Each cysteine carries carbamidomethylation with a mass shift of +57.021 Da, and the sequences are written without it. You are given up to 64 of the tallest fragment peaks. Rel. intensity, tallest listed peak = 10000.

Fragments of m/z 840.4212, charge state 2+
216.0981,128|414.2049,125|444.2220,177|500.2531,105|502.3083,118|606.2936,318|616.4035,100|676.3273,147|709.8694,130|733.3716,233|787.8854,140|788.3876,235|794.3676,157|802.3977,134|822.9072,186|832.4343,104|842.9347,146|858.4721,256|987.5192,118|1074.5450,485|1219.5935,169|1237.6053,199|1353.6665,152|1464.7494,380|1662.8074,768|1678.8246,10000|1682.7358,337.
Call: SQLNYSEENLKQAR
Assignment confidence: 0.99
Runners-up: n/a
Theoretical neutral mass: 1678.8275 Da | Explained intensity: 17% | Species: Escherichia coli | Neutral mass: 1678.828 Da | Residues whose order the peaks leave open: S1-Q2, E8-L10, K11-R14
Interpreted peaks: 216.0981 = b2, 502.3083 = y4, 606.2936 = b5, 676.3273 = y11^2, 787.8854 = y13-H2O^2, 788.3876 = y13-NH3^2, 858.4721 = y7, 987.5192 = y8, 1074.5450 = y9, 1219.5935 = y10-H2O, 1237.6053 = y10, 1464.7494 = y12

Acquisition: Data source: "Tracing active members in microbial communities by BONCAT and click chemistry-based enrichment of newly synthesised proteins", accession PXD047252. Species in the dataset: Saccharomyces cerevisiae and Escherichia coli str. K-12 substr. W3110. Sample conditions: extract: newly synthesised protein eluate (amino acid-blocked streptavidin beads). The digesting enzyme was trypsin. Which instrument? Bruker Daltonics timsTOF series.